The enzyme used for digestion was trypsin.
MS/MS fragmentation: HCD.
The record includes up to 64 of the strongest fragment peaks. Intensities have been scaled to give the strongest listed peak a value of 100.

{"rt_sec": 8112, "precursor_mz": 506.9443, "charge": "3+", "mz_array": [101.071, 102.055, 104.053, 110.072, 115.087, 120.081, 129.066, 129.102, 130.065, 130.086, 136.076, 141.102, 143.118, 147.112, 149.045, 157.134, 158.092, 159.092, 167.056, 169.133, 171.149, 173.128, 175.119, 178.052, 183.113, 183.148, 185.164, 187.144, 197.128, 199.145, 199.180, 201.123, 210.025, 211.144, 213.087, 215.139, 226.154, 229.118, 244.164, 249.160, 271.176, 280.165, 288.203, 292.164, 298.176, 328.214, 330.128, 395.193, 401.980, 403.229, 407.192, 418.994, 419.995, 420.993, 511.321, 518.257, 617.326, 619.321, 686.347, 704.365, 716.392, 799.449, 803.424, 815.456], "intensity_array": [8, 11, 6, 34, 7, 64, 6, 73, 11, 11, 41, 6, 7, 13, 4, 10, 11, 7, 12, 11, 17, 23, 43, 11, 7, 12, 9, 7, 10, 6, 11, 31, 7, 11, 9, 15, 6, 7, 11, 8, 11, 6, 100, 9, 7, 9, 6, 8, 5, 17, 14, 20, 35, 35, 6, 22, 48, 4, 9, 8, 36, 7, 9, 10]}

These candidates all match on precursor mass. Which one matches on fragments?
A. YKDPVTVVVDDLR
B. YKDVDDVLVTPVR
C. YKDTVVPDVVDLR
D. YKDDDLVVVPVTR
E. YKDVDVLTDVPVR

A fits best.

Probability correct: 99%
Assignments: 175.119 y_1, 288.203 y_2, 403.229 y_3, 518.257 y_4, 617.326 y_5, 716.392 y_6, 815.456 y_7, 292.164 b_2, 407.192 b_3, 704.365 b_6, 803.424 b_7, 158.092 y_1-NH3, 271.176 y_2-NH3, 686.347 b_6-H2O, 280.165 PVT-H2O internal, 298.176 PVT internal, 330.128 VDD internal, 136.076 immonium Y